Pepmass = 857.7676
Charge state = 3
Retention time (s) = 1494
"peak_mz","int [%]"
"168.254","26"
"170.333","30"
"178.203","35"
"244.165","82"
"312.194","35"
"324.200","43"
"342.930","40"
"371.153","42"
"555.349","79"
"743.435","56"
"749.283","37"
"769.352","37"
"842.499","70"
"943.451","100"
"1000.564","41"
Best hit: KQQPTGDSTPSGTATNSAVSTPLTPK, probability 0.60; none of these, probability 0.40
Precursor neutral mass: 2570.281 Da
Identified fragments: y2 = 244.165; int(TPL) = 312.194; int(PTGD) = 371.153; y5 = 555.349; y7 = 743.435; y8 = 842.499; b9 = 943.451; y10 = 1000.564

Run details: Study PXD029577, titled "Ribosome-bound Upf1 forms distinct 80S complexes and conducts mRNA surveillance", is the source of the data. The sample is from Saccharomyces cerevisiae. Sample conditions: method: Orbitrap Fusion Lumos, C-terminal FLAG tag dataset. Proteins were proteolysed with trypsin.